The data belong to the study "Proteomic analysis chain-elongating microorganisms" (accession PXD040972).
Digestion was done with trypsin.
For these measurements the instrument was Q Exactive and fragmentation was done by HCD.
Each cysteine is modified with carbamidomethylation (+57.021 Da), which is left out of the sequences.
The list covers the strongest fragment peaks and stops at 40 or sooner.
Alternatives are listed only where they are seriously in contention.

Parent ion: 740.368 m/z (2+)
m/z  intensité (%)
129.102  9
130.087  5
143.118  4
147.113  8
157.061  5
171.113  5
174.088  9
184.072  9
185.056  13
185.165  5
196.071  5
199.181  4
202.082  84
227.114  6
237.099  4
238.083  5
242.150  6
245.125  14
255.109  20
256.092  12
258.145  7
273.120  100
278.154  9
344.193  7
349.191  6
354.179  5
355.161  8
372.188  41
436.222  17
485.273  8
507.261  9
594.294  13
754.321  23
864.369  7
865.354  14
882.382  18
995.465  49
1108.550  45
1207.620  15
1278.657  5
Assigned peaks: 273.120 [b(3)] | 202.082 [b(2)] | 995.465 [y(9)] | 1108.550 [y(10)] | 372.188 [b(4)] | 754.321 [y(7)] | 255.109 [b(3)-H2O] | 882.382 [y(8)] | 436.222 [y(4)] | 1207.620 [y(11)] | 245.125 [a(3)] | 865.354 [y(8)-NH3] | 594.294 [y(6)] | 185.056 [b(2)-NH3] | 256.092 [b(3)-NH3] | 278.154 [y(2)] | 184.072 [b(2)-H2O] | 507.261 [y(5)] | 174.088 [a(2)] | 129.102 [y(1)-H2O] | 485.273 [b(5)] | 147.113 [y(1)] | 355.161 [b(4)-NH3] | 344.193 [a(4)] | 258.145 [int(SAV)] | 864.369 [y(8)-H2O] | 349.191 [y(3)] | 242.150 [int(LQ)] | 130.087 [y(1)-NH3] | 354.179 [b(4)-H2O] | 171.113 [int(AV)] | 1278.657 [y(12)] | 143.118 [int(AV-CO)]
Shortlist:
  NSAVILQCSASAMK - confident
Modifications: only the fixed ones | Formula: C60H106N18O21S2 | Matched intensity: 95% | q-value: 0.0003